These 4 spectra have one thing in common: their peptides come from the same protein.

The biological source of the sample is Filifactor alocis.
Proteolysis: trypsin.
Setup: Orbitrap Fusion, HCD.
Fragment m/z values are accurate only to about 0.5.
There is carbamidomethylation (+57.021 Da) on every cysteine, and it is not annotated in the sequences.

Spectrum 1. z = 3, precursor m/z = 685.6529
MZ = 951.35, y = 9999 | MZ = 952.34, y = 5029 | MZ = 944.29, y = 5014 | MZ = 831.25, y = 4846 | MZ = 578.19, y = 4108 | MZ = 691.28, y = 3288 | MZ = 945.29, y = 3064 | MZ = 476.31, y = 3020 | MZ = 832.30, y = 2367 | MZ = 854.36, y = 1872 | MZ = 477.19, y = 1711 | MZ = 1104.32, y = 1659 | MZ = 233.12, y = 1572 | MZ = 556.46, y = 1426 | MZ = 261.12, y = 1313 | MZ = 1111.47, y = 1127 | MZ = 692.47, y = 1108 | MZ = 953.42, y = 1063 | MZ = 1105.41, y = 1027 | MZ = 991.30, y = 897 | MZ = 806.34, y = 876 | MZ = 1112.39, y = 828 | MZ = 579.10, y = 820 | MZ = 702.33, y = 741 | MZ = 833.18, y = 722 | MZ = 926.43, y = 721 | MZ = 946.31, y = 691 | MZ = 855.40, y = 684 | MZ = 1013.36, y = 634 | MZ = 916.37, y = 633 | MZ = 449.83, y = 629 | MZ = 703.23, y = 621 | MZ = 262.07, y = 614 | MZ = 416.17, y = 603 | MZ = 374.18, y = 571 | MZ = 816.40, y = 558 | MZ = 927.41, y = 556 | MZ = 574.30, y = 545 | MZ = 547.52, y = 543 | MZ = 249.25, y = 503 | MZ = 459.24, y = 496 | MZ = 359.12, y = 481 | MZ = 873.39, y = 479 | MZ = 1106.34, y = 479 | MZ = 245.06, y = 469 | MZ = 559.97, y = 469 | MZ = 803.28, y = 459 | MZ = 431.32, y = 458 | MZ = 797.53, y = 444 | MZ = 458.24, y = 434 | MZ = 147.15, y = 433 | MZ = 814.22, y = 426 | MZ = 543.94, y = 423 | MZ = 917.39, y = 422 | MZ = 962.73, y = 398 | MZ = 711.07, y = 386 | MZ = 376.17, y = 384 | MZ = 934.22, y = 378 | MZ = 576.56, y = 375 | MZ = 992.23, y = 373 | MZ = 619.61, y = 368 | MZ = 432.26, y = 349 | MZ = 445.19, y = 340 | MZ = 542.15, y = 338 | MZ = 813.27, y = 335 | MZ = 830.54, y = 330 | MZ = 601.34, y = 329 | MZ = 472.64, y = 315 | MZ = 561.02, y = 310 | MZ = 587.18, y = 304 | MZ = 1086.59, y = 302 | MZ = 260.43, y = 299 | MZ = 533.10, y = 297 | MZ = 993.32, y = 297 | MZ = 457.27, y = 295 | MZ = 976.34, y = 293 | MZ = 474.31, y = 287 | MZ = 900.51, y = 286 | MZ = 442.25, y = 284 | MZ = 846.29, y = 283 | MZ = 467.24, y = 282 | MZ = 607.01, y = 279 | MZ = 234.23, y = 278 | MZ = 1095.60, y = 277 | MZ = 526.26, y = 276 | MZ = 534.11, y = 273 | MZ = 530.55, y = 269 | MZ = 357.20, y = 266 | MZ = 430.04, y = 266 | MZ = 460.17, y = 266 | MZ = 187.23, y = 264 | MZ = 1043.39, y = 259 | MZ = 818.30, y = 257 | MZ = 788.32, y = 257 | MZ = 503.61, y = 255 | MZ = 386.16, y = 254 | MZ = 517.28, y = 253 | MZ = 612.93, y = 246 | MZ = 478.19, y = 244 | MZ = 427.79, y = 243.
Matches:
* KPMTEDEICPYITTNDK	confident, 99%
Peak assignments: y(2)-NH3 = 245.06, b(3) = 357.20, y(3)-NH3 = 359.12, y(3) = 376.17, b(4) = 458.24, b(8)++ = 472.64, y(8)++ = 476.31, y(4) = 477.19, y(4) M+1 = 478.19, y(9)++ = 556.46, y(5) = 578.19, y(5) M+1 = 579.10, b(5) = 587.18, y(6) = 691.28, y(6) M+1 = 692.47, b(6) = 702.33, b(7)-H2O = 813.27, b(7)-NH3 = 814.22, b(7) = 831.25, b(7) M+1 = 832.30, y(7) = 854.36, y(7) M+1 = 855.40, b(8) = 944.29, b(8) M+1 = 945.29, y(8) = 951.35, y(8) M+1 = 952.34, b(9) = 1104.32, b(9) M+1 = 1105.41, y(9) = 1111.47, y(9) M+1 = 1112.39

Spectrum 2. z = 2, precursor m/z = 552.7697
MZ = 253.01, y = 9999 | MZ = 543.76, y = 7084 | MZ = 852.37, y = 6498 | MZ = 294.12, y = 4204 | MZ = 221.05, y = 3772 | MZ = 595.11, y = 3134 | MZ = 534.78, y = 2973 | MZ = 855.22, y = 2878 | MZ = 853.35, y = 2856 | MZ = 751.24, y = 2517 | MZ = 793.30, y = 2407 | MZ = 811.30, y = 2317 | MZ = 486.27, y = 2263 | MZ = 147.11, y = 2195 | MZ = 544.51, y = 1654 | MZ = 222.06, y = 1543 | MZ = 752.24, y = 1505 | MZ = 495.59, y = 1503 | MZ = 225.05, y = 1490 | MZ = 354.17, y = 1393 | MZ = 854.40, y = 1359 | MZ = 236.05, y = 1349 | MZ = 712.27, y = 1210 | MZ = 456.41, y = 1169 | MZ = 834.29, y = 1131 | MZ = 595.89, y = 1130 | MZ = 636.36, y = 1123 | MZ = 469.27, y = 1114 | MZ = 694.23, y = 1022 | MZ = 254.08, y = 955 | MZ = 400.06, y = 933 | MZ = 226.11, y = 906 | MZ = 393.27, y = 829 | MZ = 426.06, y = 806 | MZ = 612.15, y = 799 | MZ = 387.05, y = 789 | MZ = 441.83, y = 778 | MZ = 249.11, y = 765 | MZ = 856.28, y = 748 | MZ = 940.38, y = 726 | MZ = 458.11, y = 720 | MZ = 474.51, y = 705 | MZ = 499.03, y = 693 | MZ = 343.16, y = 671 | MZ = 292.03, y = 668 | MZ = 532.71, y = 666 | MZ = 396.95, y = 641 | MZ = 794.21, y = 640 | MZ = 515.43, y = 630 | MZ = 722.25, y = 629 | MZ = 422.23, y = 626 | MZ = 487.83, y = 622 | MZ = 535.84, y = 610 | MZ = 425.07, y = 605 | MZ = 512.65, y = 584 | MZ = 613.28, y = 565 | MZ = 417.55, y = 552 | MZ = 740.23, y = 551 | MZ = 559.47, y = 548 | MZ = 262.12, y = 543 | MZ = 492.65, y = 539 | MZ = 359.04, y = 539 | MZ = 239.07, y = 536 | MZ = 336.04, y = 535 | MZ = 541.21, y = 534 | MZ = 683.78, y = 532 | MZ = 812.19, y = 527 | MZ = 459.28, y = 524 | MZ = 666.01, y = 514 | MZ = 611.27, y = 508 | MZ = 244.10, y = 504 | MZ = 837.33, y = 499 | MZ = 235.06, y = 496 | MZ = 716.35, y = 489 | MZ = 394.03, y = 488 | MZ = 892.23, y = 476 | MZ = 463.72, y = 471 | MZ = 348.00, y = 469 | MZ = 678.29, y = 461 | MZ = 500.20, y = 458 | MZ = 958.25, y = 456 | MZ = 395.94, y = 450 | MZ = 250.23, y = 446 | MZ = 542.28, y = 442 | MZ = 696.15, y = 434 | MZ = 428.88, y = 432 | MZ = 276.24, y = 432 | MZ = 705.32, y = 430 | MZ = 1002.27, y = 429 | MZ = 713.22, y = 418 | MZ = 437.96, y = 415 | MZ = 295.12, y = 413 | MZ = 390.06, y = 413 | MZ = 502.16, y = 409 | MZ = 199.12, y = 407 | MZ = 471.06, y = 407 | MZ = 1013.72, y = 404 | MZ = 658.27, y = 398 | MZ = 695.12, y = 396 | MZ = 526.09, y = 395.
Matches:
* DHTDGSVVFK	confident, 99%
Peak assignments: y(1) = 147.11, a(2) = 225.05, b(2)-H2O = 235.06, b(2)-NH3 = 236.05, b(2) = 253.01, y(2) = 294.12, b(3)-H2O = 336.04, b(3) = 354.17, y(3) = 393.27, y(9)-H2O++ = 486.27, b(5) = 526.09, precursor-H2O++ = 543.76, b(6)-H2O = 595.11, y(6) = 636.36, b(7)-H2O = 694.23, b(7)-H2O M+1 = 695.12, b(7) = 712.27, b(7) M+1 = 713.22, y(7) = 751.24, y(7) M+1 = 752.24, b(8)-H2O = 793.30, b(8)-H2O M+1 = 794.21, b(8) = 811.30, b(8) M+1 = 812.19, y(8)-H2O = 834.29, y(8) = 852.37, y(8) M+1 = 853.35, b(9)-H2O = 940.38

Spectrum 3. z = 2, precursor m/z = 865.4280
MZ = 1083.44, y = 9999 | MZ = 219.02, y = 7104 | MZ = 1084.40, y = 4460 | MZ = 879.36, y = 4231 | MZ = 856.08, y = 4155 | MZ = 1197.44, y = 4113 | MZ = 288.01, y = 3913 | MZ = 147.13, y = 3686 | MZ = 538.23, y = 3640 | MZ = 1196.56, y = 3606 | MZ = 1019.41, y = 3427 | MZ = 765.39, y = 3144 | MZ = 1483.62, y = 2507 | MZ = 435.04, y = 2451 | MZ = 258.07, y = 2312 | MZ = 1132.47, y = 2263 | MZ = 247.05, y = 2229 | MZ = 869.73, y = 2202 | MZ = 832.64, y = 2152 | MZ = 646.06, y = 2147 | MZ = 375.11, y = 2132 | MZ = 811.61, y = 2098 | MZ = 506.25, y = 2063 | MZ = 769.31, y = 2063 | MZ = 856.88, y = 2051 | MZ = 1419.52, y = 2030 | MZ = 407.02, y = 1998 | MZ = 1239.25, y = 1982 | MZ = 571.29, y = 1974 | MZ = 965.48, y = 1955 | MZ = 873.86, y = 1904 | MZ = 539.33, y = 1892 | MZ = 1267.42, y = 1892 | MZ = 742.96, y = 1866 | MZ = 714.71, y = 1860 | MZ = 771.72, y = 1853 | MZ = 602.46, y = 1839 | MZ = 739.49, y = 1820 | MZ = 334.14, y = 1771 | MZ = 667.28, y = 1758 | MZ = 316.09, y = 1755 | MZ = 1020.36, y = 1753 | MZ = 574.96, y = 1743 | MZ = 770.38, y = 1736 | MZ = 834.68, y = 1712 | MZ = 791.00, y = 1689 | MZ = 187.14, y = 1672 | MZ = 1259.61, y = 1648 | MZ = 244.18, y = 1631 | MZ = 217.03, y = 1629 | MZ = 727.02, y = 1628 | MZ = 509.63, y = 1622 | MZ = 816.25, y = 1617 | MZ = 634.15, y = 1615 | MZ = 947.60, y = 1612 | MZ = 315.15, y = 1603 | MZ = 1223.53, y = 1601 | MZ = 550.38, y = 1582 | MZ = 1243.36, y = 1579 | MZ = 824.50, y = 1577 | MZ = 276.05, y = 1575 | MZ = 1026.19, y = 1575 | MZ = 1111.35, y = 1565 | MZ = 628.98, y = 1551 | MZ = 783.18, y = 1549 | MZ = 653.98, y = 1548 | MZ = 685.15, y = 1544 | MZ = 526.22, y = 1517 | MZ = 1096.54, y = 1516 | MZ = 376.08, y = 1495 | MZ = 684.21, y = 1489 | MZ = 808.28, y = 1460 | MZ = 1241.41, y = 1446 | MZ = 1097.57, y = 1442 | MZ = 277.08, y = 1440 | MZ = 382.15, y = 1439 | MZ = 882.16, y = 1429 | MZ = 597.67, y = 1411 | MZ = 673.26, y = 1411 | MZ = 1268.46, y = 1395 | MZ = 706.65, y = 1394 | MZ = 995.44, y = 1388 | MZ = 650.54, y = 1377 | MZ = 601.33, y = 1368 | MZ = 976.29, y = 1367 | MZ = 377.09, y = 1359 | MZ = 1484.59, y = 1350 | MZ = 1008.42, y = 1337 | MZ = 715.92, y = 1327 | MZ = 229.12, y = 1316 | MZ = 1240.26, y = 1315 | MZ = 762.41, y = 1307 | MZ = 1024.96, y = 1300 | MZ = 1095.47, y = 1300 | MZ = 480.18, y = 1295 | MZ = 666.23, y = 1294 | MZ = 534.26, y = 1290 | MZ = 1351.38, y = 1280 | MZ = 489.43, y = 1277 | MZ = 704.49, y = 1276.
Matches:
* FVSEALGM[Oxidation]NVQYVEK	confident, 99%
Peak assignments: y(1) = 147.13, a(2) = 219.02, b(2)-H2O = 229.12, b(2) = 247.05, y(2)-H2O = 258.07, y(2) = 276.05, b(3)-H2O = 316.09, b(3) = 334.14, y(3) = 375.11, a(5) = 506.25, b(5) = 534.26, y(4) = 538.23, y(5) = 666.23, y(6) = 765.39, precursor-H2O++ = 856.08, y(7) = 879.36, b(9) = 965.48, y(8)-H2O = 1008.42, y(9) = 1083.44, y(9) M+1 = 1084.40, y(10) = 1196.56, y(11) = 1267.42, y(11) M+1 = 1268.46, y(13) = 1483.62, y(13) M+1 = 1484.59

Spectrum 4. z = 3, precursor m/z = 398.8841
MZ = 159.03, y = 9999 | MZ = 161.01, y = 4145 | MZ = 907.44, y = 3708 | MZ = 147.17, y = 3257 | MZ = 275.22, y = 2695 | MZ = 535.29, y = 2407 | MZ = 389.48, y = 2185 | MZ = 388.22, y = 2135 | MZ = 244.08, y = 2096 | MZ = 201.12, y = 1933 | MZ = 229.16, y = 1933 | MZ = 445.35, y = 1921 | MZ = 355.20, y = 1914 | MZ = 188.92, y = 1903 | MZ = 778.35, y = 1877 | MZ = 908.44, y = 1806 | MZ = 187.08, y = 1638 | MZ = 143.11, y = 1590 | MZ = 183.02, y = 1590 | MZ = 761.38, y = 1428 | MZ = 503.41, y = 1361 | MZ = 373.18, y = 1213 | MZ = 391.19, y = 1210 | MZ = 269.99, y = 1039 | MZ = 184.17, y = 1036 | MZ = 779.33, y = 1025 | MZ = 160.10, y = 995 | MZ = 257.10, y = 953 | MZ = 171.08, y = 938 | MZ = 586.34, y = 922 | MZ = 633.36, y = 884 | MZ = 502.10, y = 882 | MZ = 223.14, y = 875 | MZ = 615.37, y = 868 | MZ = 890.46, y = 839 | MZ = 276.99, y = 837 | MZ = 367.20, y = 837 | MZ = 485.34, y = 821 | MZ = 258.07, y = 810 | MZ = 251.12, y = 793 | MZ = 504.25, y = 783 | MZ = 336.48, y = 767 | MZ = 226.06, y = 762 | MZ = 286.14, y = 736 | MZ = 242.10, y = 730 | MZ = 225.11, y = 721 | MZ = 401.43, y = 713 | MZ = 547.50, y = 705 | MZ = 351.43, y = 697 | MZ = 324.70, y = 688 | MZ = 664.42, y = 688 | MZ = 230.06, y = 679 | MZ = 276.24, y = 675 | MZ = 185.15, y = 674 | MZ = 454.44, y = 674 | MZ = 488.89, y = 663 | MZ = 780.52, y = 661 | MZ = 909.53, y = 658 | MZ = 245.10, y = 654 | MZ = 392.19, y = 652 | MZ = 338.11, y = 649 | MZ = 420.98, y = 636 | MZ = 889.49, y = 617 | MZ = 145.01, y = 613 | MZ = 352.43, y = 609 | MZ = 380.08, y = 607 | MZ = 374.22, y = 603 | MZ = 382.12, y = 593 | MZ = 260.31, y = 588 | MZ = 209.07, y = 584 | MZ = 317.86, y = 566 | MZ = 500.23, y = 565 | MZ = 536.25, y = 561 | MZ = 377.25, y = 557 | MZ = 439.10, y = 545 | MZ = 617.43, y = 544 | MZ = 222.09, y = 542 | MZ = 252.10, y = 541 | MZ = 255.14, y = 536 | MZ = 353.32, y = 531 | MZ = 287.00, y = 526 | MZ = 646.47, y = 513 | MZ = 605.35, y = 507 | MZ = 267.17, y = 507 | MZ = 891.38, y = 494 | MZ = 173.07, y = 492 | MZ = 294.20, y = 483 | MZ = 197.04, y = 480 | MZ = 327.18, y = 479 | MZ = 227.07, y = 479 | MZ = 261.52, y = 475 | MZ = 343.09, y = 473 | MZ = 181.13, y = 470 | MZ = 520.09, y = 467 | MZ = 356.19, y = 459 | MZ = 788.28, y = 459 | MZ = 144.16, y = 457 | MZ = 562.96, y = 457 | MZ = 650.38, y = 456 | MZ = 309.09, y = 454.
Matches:
* TSVENEFLKK	confident, 99%
Peak assignments: y(1) = 147.17, a(2) = 161.01, b(2)-H2O = 171.08, b(2) = 188.92, y(2)-H2O or b(5)-H2O++ = 257.10, y(2) = 275.22, y(3) = 388.22, y(7)-H2O++ = 445.35, y(4) = 535.29, y(4) M+1 = 536.25, y(5) = 664.42, y(6)-NH3 = 761.38, y(6) = 778.35, y(6) M+1 = 779.33, y(7) = 907.44, y(7) M+1 = 908.44

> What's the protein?
Copper amine oxidase domain protein (HMPREF0389_01545, D6GTV6).

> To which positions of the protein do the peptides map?
FVSEALGMNVQYVEK (65-79), KPMTEDEICPYITTNDK (90-106), TSVENEFLKK (133-142), DHTDGSVVFK (228-237).

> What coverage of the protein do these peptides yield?
The peptides include 52 of the 272 residues of the protein (19%).